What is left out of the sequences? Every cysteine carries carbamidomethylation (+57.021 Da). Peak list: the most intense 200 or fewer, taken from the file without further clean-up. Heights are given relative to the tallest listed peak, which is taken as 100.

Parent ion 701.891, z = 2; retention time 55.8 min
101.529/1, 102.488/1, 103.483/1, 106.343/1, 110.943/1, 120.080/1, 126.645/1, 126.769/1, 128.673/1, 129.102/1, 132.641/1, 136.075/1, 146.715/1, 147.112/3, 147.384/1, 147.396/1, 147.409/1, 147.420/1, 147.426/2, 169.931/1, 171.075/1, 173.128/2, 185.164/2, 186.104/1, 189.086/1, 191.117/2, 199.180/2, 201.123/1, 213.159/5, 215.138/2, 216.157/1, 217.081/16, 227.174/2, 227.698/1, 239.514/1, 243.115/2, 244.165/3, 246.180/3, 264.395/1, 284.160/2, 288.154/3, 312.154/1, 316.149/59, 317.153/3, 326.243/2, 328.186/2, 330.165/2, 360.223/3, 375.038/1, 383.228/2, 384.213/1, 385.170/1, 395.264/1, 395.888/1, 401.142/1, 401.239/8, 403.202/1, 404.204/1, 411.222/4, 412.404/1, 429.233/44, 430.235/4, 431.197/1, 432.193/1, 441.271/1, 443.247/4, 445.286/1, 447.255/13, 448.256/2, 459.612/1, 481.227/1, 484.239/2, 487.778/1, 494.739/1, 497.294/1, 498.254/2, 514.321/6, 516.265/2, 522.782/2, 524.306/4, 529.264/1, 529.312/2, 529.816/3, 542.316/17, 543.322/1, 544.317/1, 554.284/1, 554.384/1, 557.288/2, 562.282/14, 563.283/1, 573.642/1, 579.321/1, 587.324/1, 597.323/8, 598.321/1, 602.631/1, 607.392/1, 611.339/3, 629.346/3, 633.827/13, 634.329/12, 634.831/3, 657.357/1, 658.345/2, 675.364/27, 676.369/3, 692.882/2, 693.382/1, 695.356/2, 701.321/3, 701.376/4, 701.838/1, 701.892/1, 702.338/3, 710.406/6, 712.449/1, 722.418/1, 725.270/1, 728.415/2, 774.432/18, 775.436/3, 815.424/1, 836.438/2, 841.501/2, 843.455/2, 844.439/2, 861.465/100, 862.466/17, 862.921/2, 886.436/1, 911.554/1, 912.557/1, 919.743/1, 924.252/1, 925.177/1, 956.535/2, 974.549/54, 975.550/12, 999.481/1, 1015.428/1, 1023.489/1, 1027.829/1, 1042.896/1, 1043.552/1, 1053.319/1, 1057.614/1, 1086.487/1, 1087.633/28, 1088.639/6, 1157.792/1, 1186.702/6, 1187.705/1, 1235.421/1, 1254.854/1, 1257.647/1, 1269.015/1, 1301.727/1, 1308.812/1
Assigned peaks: 129.102 [y1-H2O], 147.112 [y1], 173.128 [internal IS-CO], 185.164 [internal VL-CO], 189.086 [a2], 199.180 [internal LI-CO], 201.123 [internal IS], 213.159 [internal VL], 217.081 [b2], 227.174 [internal LI], 246.180 [y2], 288.154 [a3], 316.149 [b3], 317.153 [b3 13C], 326.243 [internal VLI], 328.186 [internal DVL], 360.223 [y3], 401.239 [a4], 411.222 [b4-H2O], 429.233 [b4], 430.235 [b4 13C], 441.271 [internal DVLI], 447.255 [y4], 448.256 [y4 13C], 487.778 [y9^2], 514.321 [a5], 524.306 [b5-H2O], 542.316 [b5], 543.322 [b5 13C], 544.317 [y10^2], 562.282 [y5], 563.283 [y5 13C], 611.339 [b6-H2O], 629.346 [b6], 657.357 [y6-H2O], 658.345 [y6-NH3], 675.364 [y6], 676.369 [y6 13C], 692.882 [precursor-H2O^2], 693.382 [precursor-H2O^2 13C], 701.892 [precursor^2], 710.406 [b7-H2O], 728.415 [b7], 774.432 [y7], 775.436 [y7 13C], 841.501 [b8], 843.455 [y8-H2O], 844.439 [y8-NH3], 861.465 [y8], 862.466 [y8 13C], 956.535 [b9], 974.549 [y9], 975.550 [y9 13C], 1043.552 [b10], 1087.633 [y10], 1088.639 [y10 13C], 1186.702 [y11], 1187.705 [y11 13C], 1301.727 [y12]
Candidate sequences:
1) TDVLISVLDSNVK (confident, 99%)
Modifications: none; Chemical formula: C61H107N15O22; Calculated monoisotopic mass: 1401.7715 Da; Matched intensity: 78%; Cleavages seen: 12 of 12; Precursor neutral mass: 1401.767 Da

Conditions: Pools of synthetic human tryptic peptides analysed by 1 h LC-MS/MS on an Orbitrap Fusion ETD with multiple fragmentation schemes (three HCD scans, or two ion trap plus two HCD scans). Fragment ions were generated by HCD. Material: synthetic peptides.